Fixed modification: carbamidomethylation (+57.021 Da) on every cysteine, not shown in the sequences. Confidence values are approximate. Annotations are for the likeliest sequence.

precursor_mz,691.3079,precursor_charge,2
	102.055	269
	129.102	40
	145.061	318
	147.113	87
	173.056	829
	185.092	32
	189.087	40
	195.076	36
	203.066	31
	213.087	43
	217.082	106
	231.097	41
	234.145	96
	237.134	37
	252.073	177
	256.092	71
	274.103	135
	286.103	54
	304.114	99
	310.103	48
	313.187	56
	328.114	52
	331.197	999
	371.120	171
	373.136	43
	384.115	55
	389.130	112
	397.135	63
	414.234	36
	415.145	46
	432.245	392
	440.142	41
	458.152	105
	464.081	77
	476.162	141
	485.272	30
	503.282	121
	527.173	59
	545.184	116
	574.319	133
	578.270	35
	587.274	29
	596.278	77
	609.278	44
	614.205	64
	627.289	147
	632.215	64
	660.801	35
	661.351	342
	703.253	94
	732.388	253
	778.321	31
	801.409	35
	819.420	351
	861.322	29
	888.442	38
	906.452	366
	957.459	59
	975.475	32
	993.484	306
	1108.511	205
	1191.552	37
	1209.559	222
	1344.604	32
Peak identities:
* 147.113 = y(1) +K
* 234.145 = y(2) +S
* 331.197 = y(3) +P
* 432.245 = y(4) +T
* 503.282 = y(5) +A
* 574.319 = y(6) +A
* 661.351 = y(7) +S
* 732.388 = y(8) +A
* 819.420 = y(9) +S
* 906.452 = y(10) +S
* 993.484 = y(11) +S
* 1108.511 = y(12) +D
* 1209.559 = y(13) +T
* 173.056 = b(1) +[Carbamyl]-E
* 274.103 = b(2) +T
* 389.130 = b(3) +D
* 476.162 = b(4) +S
* 129.102 = y(1)-H2O
* 313.187 = y(3)-H2O
* 414.234 = y(4)-H2O
* 485.272 = y(5)-H2O
* 801.409 = y(9)-H2O
* 888.442 = y(10)-H2O
* 975.475 = y(11)-H2O
* 1191.552 = y(13)-H2O
* 596.278 = y(13)-H2O++
* 256.092 = b(2)-H2O
* 371.120 = b(3)-H2O
* 458.152 = b(4)-H2O
* 545.184 = b(5)-H2O
* 632.215 = b(6)-H2O
* 703.253 = b(7)-H2O
* 861.322 = b(9)-H2O
* 145.061 = a(1)
* 185.092 = PS internal
* 189.087 = TD-CO internal
* 203.066 = DS internal
* 217.082 = TD internal
* 286.103 = TDS-H2O internal
* 304.114 = TDS internal
* 102.055 = imm(E)
Candidates:
* [Carbamyl]-ETDSSSASAATPSK: confident, 99%
PTMs: carbamylation on the N-terminus
Precursor error: +0.6 ppm
Source protein: Ubiquitin carboxyl-terminal hydrolase 14 (USP14, P54578)
Position in protein: 225-238
Residues the ladder does not order: none

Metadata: The specimen is from Homo sapiens. The sample: material: cells; strain: 143B.TK- and its rho0 derivative (mixed); method: SILAC labelling, Q Exactive; silac mix: rho0 cells versus parental 143B.TK- cells. Digest: trypsin. Precursor fragmentation: HCD.